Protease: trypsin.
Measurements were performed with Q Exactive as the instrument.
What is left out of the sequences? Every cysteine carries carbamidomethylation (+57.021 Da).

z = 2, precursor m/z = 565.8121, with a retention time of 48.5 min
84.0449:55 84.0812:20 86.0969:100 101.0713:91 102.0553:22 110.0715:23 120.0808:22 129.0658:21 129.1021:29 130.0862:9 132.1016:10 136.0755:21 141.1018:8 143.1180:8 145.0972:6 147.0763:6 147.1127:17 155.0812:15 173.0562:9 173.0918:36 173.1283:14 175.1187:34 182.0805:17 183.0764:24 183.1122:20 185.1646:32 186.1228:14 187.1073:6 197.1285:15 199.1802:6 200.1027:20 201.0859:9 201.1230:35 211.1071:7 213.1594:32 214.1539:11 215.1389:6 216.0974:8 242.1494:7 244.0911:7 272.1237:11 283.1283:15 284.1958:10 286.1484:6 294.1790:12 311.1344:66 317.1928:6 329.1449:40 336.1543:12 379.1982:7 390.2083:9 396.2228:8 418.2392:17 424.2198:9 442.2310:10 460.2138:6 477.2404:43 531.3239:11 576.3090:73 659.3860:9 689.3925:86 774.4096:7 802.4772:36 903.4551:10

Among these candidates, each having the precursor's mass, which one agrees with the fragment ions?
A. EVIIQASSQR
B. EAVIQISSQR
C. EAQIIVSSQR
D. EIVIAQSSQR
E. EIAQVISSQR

Best fit: C
Per candidate, the matched b and y ions number 3 for A, 4 for B, 9 for C, 3 for D and 5 for E.

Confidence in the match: very high
Assignments: 175.1187 [y1 +R], 390.2083 [y3 +SQ], 477.2404 [y4 +S], 576.3090 [y5 +V], 689.3925 [y6 +I], 802.4772 [y7 +I], 201.0859 [b2 +EA], 329.1449 [b3 +Q], 442.2310 [b4 +I], 286.1484 [y2-NH3], 460.2138 [y4-NH3], 183.0764 [b2-H2O], 311.1344 [b3-H2O], 424.2198 [b4-H2O], 102.0553 [a1], 173.0918 [a2], 185.1646 [internal IV-CO], 187.1073 [internal VS], 200.1027 [internal AQ], 213.1594 [internal IV], 214.1539 [internal QI-CO], 216.0974 [internal SQ], 242.1494 [internal QI], 84.0449 [imm(E-H2O)], 86.0969 [imm(L/I)], 101.0713 [imm(Q)]